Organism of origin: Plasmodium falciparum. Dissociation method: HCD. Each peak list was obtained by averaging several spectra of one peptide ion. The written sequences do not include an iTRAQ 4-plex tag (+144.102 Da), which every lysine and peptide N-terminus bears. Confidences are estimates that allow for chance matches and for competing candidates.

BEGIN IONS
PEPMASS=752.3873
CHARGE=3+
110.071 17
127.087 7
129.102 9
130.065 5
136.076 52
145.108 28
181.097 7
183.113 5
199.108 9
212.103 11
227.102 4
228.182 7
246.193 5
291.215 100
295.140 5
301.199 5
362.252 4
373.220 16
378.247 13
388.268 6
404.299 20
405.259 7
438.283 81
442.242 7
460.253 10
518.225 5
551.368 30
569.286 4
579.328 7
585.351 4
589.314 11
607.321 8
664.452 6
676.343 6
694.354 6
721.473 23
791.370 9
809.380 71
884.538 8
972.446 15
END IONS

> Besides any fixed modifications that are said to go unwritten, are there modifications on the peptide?
No, there is none to report.

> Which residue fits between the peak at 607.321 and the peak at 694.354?
A difference of 87.033 is observed; it matches serine (S), residue mass 87.032.

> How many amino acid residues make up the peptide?
17 residues long.

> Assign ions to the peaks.
y1 = 291.215 | y2 = 438.283 | y3 = 551.368 | y4 = 664.452 | y5 = 721.473 | y6 = 884.538 | b2 = 373.220 | b3 = 460.253 | b4 = 607.321 | b5 = 694.354 | b6 = 809.380 | b7 = 972.446 | b3-H2O = 442.242 | b4-H2O = 589.314 | b5-H2O = 676.343 | b6-H2O = 791.370 | a4 = 579.328 | int PT-H2O = 181.097 | int PT = 199.108 | imm(Y) = 136.076 | tag ion = 145.108

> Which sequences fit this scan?
1) IDSFSDYPTNSYGLIFK (confidence 99%)

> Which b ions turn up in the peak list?
b2, b3, b4, b5, b6 and b7.

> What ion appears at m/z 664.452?
Peak at m/z 664.452, assigned y4: the last 4 residues (LIFK), charge 1+.

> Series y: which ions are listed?
y1, y2, y3, y4, y5 and y6.